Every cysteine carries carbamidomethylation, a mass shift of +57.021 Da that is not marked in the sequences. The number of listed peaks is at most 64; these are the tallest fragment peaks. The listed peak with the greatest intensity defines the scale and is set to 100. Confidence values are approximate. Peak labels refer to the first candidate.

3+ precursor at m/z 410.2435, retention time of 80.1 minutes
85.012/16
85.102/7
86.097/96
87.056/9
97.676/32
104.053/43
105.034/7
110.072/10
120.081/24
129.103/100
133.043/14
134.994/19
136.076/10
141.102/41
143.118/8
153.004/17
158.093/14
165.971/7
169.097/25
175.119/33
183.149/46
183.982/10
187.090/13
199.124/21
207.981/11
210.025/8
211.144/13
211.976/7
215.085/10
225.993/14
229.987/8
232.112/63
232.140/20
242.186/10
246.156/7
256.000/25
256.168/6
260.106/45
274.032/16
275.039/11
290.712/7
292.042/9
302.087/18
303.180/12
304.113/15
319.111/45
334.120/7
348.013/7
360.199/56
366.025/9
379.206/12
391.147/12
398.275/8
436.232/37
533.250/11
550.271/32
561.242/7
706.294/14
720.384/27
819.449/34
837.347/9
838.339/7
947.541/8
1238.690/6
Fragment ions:
* 175.119 = y1 +R
* 232.140 = y2 +G
* 379.206 = y3 +F
* 436.232 = y4 +G
* 550.271 = y5 +N
* 720.384 = y7 +GI
* 819.449 = y8 +V
* 947.541 = y9 +K
* 169.097 = b2 +AP
* 158.093 = y1-NH3
* 533.250 = y5-NH3
* 141.102 = a2
* 398.275 = int IKVG
* 86.097 = immonium L/I
* 87.056 = immonium N
* 120.081 = immonium F
Putative peptide: APIKVGINGFGR
Posterior probability: 99%
Monoisotopic mass: 1227.7088 Da
Precursor error: -0.1 ppm
Bonds covered: 9 of 11
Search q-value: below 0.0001
Measured neutral mass: 1227.709 Da

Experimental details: The study's record names Leishmania tarentolae and Trypanosoma cruzi cruzi. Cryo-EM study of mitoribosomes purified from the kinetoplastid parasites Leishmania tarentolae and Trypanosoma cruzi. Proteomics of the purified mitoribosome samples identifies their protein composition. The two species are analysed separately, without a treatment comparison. The digest was prepared with trypsin. Spectra were acquired by HCD fragmentation; the instrument was Q Exactive.